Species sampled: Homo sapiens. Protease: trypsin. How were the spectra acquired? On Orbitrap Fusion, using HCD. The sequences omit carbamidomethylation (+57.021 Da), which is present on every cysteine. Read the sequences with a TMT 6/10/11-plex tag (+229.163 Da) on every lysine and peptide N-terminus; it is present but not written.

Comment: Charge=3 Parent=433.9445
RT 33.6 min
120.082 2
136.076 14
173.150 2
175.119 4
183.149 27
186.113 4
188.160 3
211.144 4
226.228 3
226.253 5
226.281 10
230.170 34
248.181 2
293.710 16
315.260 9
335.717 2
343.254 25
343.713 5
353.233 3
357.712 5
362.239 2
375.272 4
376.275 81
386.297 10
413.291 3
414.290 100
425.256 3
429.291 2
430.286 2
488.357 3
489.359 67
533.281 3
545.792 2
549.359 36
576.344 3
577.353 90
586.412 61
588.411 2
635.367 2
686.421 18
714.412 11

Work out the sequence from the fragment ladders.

With m/z 433.9445 and charge 3+, the precursor has a neutral mass of 1298.812 Da.

Reading the y ions from the C-terminus, with water plus a proton (19.018) as the start:
y1 376.275: +357.257 = K(+229.16)
y2 489.359: +113.084 = L/I
y3 586.412: +97.053 = P
Last y ion to MH+: 713.41 = a gap (residues unknown)

b ladder, starting at 1.007 for a proton, read from the N-terminus:
b1 343.254: +342.247 = L/I with the terminal +229.16
b2 414.290: +71.036 = A
b3 577.353: +163.063 = Y
b4 714.412: +137.059 = H
The gap from the last b ion to the whole peptide (MH+, less water) is 567.40, which corresponds to a gap (residues unknown)

Match: LAYHPLK, calculated mass 1298.812 Da. These steps cannot tell L from I.

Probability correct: 0.99
Annotation: b2 at 414.29, b3 at 577.35, y1 at 376.28, y2 at 489.36, y3 at 586.41, a3 at 549.36, cleaved tag at 230.17, internal PL-CO at 183.15, b1 at 343.25, a4 at 686.42, y3^2 at 293.71, imm Y at 136.08, b4 at 714.41, a2 at 386.30, a1 at 315.26, b4^2 at 357.71, internal PL at 211.14, y4^2 at 362.24